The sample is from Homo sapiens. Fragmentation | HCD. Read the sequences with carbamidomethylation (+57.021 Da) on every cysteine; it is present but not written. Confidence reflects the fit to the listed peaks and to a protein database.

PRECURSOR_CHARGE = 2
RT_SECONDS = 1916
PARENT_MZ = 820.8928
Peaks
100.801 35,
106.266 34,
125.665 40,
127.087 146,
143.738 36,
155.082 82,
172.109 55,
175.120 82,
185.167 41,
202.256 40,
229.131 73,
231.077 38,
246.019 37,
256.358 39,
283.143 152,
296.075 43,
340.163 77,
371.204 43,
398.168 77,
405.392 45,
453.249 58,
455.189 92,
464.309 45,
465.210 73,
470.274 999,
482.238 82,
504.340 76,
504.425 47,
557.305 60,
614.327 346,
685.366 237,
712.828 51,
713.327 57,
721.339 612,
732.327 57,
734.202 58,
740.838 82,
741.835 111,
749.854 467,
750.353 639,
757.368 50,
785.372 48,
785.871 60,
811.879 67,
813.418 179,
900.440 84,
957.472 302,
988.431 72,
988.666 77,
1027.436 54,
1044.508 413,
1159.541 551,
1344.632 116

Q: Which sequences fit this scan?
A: AAGPGQDSGSQAGSPPTR - 99%

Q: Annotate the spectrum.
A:
* 127.087 = internal GP-CO
* 155.082 = internal GP
* 172.109 = a3
* 175.120 = y1
* 283.143 = internal PGQ
* 340.163 = internal GPGQ
* 398.168 = internal PGQD
* 453.249 = y4-NH3
* 465.210 = b6-NH3
* 470.274 = y4
* 482.238 = b6
* 557.305 = y5
* 614.327 = y6
* 685.366 = y7
* 712.828 = y15-NH3++
* 713.327 = y15-NH3++ isotope
* 721.339 = y15++
* 740.838 = y16-H2O++
* 749.854 = y16++
* 750.353 = y16++ isotope
* 785.372 = y17++
* 785.871 = y17++ isotope
* 811.879 = precursor-H2O++
* 813.418 = y8
* 957.472 = y10
* 1027.436 = b12
* 1044.508 = y11
* 1159.541 = y12
* 1344.632 = y14

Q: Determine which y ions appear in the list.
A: y1, y4, y5, y6, y7, y8, y10, y11, y12, y14, y15, y16 and y17.